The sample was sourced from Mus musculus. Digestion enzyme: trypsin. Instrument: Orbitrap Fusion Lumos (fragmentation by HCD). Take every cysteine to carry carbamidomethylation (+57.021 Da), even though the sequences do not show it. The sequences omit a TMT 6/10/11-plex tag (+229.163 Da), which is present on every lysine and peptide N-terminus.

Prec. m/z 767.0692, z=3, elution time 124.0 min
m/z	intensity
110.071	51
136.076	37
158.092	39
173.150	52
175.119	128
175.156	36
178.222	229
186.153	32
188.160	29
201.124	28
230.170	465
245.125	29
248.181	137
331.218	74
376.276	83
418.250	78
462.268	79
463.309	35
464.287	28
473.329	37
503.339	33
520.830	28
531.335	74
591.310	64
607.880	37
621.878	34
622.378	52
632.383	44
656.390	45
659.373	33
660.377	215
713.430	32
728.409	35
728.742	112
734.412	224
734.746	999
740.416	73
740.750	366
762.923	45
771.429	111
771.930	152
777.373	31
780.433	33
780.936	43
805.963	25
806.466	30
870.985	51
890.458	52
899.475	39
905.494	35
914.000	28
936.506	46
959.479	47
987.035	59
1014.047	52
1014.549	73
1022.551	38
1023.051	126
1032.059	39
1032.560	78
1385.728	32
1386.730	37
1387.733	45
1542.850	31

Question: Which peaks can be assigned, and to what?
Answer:
y1+ 175.119
y4+ 462.268
y5+ 591.310
y7+ 777.373
y8+ 890.458
b1+ 331.218
b2+ 418.250
b3+ 531.335
b4+ 660.377
b7++ 621.878
y1-NH3+ 158.092
y2-NH3+ 245.125
y9-H3PO4+ 959.479
y12-H3PO4++ 771.429
b8-H3PO4++ 656.390
b11-H3PO4++ 805.963
b13-H3PO4++ 914.000
a3+ 503.339
a4+ 632.383
precursor-H3PO4+++ 734.412
intact tag 230.170
b7++ isotope 622.378
y12-H3PO4++ isotope 771.930
b11-H3PO4++ isotope 806.466

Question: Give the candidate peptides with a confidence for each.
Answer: TSLEPQKS[Phospho]LGEESLSR
Certainty: secure, 99%